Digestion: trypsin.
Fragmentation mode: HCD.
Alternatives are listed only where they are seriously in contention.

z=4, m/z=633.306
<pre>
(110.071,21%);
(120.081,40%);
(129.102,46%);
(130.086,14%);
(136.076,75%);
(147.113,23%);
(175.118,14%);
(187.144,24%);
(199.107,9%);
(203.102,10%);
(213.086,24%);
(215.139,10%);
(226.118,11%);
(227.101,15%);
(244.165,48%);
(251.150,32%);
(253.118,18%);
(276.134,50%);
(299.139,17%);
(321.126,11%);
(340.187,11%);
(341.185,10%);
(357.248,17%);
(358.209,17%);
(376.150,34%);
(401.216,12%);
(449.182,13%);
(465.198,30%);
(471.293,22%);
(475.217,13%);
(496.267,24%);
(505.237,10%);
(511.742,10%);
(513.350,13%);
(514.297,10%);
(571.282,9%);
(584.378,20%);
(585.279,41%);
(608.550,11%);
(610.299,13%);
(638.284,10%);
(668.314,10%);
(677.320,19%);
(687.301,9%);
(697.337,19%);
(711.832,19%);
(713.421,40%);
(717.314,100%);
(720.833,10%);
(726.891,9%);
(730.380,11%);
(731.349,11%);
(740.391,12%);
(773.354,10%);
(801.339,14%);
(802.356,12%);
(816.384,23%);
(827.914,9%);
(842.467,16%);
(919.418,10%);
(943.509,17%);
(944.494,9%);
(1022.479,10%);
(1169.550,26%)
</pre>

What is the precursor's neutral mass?
The m/z less the proton mass (1.00728), all multiplied by 4, is 2529.195 Da.

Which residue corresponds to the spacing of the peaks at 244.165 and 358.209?
For a gap of 114.044, the match is asparagine (N), with residue mass 114.043.

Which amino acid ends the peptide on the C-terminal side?
K (lysine).

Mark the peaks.
immonium H 110.071
immonium F 120.081
y1-H2O 129.102
y1-NH3 130.086
y1 147.113
y2 244.165
b2 251.150
y3-NH3 341.185
y3 358.209
y4 471.293
b8++ 511.742
y5 584.378
b9++ 585.279
b11-H2O++ 668.314
b11++ 677.320
b17+++ 687.301
b12-H2O++ 711.832
y6 713.421
b12++ 720.833
y7 842.467
y8 943.509
b8 1022.479
b9 1169.550

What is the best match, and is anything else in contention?
LHDQERGWFPSSM(ox)TEEILNPK 99%

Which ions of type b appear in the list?
b2, b8, b9, b11, b12 and b17.

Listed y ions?
y1, y2, y3, y4, y5, y6, y7 and y8.